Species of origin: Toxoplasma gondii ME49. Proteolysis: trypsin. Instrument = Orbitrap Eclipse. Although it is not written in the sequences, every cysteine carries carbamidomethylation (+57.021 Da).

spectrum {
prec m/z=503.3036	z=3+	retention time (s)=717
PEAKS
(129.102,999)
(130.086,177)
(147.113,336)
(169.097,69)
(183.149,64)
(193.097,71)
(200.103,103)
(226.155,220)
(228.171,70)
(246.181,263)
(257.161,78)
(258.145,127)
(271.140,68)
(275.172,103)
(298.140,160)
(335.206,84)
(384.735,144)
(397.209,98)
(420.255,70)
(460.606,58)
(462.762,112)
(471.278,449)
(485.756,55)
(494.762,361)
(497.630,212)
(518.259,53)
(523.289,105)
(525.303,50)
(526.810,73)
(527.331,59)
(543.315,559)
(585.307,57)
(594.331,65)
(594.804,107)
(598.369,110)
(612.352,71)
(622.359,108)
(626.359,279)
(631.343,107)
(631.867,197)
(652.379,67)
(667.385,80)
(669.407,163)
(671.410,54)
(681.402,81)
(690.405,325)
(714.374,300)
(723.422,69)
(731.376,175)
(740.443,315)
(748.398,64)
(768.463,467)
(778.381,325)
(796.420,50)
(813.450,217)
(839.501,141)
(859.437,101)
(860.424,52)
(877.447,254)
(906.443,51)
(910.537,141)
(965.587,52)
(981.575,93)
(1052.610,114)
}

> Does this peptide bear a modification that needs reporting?
The answer is no.

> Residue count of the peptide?
The peptide is 15 residues long.

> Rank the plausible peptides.
KKAQAAAAPKPAEVK (0.99)

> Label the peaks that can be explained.
* 129.102 = b2++
* 543.315 = y5
* 768.463 = y7
* 147.113 = y1
* 690.405 = y14++
* 740.443 = b8
* 626.359 = y13++
* 246.181 = y2
* 226.155 = int. PK
* 497.630 = prec-NH3+++
* 631.867 = b13++
* 130.086 = y1-NH3
* 669.407 = b7
* 298.140 = int. PAE
* 384.735 = y7++
* 839.501 = y8
* 910.537 = y9
* 1052.610 = y11
* 598.369 = b6
* 622.359 = int. PKPAEV
* 523.289 = int. PKPAE
* 200.103 = int. AQ
* 397.209 = int. PAEV
* 981.575 = y10
* 335.206 = b7++
* 681.402 = b14++
* 526.810 = y11++
* 420.255 = y8++
* 723.422 = b8-NH3
* 169.097 = int. AP
* 271.140 = int. AQA
* 652.379 = b7-NH3
* 527.331 = b5
* 460.606 = y14+++
* 671.410 = y6
* 965.587 = b10
* 525.303 = y5-H2O
Looks chimeric with: KVM(ox)LNEQK, 2+, precursor 503.27. Ions: b2 228.171, y2 275.172, y4 518.259, y5 631.343, b6 731.376, y6 778.381, b7 859.437, y7 877.447